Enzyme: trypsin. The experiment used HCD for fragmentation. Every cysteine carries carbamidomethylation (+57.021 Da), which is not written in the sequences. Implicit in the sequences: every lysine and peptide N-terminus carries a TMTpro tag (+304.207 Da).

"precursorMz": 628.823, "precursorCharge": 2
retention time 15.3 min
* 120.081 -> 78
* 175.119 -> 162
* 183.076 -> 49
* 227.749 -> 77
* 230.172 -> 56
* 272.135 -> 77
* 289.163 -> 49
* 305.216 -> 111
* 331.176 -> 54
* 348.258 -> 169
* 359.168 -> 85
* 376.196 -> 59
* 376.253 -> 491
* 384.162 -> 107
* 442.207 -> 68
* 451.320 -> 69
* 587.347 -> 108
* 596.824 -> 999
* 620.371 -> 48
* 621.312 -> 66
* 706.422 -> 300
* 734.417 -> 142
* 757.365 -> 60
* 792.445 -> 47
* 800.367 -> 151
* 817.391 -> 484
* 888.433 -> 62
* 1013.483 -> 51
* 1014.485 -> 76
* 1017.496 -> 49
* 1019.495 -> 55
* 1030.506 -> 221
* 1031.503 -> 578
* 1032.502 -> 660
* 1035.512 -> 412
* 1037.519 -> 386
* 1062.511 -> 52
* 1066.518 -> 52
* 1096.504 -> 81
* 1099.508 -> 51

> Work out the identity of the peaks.
y1 +R 175.119 | y2 +N 289.163 | y3 +S 376.196 | b1 +A 376.253 | b4 +PGG 587.347 | b5 +F 734.417 | y2-NH3 272.135 | y3-NH3 359.168 | y7-NH3²⁺ 384.162 | a1 348.258 | a5 706.422 | p-CH4SO²⁺ 596.824 | imm(F) 120.081 | tag ion 305.216

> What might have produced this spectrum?
- APGGFM[Oxidation]SNR | 99%

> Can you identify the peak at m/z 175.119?
The ion y1 accounts for m/z 175.119: the last residue (R), charge 1+.

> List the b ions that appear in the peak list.
b1, b4 and b5.

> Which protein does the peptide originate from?
N-terminal kinase-like protein (SCYL1, Q96KG9), residues 263 to 271.

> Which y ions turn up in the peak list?
y1, y2 and y3.